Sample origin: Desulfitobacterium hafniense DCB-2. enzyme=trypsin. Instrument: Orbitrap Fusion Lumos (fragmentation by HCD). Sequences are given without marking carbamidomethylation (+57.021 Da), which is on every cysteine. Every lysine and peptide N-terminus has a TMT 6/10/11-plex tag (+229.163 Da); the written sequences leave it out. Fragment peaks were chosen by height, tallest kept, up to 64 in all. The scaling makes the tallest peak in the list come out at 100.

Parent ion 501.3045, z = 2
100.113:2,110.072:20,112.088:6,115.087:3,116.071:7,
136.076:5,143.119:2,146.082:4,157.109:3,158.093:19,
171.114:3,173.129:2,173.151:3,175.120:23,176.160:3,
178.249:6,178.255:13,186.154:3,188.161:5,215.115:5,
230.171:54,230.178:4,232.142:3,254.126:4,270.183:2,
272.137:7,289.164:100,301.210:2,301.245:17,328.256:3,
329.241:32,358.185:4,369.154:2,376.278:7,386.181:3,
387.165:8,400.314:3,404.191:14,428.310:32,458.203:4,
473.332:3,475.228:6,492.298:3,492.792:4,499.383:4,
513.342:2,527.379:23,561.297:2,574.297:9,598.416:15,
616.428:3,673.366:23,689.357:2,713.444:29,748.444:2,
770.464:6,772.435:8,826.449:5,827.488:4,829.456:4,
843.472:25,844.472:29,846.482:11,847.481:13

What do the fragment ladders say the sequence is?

The precursor has m/z 501.3045 and charge 2+, which gives a neutral mass of 1000.594 Da.

y ions: C-terminus first, starting mass water plus a proton (19.018):
y1 175.120: +156.102 = R
y2 232.142: +57.022 = G
y3 289.164: +57.022 = G
y4 404.191: +115.027 = a mass that would fit D
y5 475.228: +71.037 = A
y6 574.297: +99.069 = V
y7 673.366: +99.069 = V
Delta mass, final y ion to intact peptide (MH+): 328.24 = V with the terminal +229.16

b ladder as read from the N-terminus, with a proton (1.007) as the base:
b1 329.241: +328.234 = V with the terminal +229.16
b2 428.310: +99.069 = V
b3 527.379: +99.069 = V
b4 598.416: +71.037 = A
b5 713.444: +115.028 = a mass that would fit D
b6 770.464: +57.020 = G
b7 827.488: +57.024 = G
What is left from the last b ion to MH+ less water: 156.10 = R

Putting the steps together: VVVA{115.028}GGR. This is not a full sequence.

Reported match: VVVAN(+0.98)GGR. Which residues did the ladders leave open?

115.028 = N(+0.98) (calculated 115.027)
Whole peptide: calculated 1000.587 Da, measured 1000.594.

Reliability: 0.99
Fragment annotation: 112.088: immonium R-NH3, 143.119: int VA-CO, 157.109: y1-H2O, 158.093: y1-NH3, 171.114: int VA, 175.120: y1, 215.115: y2-NH3, 230.171: intact tag, 232.142: y2, 270.183: int VVA, 272.137: y3-NH3, 289.164: y3, 301.245: a1, 329.241: b1, 386.181: y4-H2O, 387.165: y4-NH3, 400.314: a2, 404.191: y4, 428.310: b2, 458.203: y5-NH3, 475.228: y5, 492.298: prec-H2O²⁺, 492.792: prec-NH3²⁺, 499.383: a3, 527.379: b3, 574.297: y6, 598.416: b4, 673.366: y7, 713.444: b5, 770.464: b6, 827.488: b7